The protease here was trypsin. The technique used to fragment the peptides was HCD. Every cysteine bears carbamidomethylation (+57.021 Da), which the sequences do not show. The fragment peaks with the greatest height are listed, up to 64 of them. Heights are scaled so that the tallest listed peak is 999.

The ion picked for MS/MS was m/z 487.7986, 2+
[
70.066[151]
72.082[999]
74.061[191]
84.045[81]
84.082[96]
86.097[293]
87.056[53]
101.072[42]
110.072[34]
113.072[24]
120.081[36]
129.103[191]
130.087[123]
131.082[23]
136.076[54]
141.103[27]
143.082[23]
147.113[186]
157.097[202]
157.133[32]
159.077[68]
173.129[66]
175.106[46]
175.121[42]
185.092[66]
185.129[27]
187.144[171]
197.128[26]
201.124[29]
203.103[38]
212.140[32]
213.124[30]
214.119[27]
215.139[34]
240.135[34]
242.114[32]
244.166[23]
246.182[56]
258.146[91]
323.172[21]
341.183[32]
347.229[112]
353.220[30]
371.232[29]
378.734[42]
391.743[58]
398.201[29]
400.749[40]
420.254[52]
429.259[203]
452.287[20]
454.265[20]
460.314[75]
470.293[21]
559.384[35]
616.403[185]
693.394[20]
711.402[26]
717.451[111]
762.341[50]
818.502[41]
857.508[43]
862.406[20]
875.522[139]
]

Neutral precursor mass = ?
Neutral mass = 2 × (m/z − 1.00728) = 973.583 Da.

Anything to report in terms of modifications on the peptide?
No reportable modification.

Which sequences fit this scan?
VGTTGVITVK
Est. probability: 0.99

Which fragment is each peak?
72.082 → V immonium
74.061 → T immonium
84.082 → K-NH3 immonium
86.097 → L/I immonium
129.103 → a2
130.087 → y1-NH3
131.082 → int. GT-CO
147.113 → y1
157.097 → b2
159.077 → int. GT
173.129 → int. TV-CO
175.106 → int. TT-CO
185.092 → int. TT-H2O
187.144 → int. IT-CO
197.128 → int. IT-H2O
201.124 → int. TV
203.103 → int. TT
215.139 → int. IT
240.135 → b3-H2O
246.182 → y2
258.146 → b3
341.183 → b4-H2O
347.229 → y3
371.232 → int. TGVI
398.201 → b5-H2O
400.749 → y8-H2O(2+)
429.259 → y9-H2O(2+)
460.314 → y4
559.384 → y5
616.403 → y6
711.402 → b8-H2O
717.451 → y7
818.502 → y8
857.508 → y9-H2O
875.522 → y9

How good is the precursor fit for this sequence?
By calculation the m/z is 487.7977, which means an error of +1.9 ppm.

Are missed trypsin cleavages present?
None present.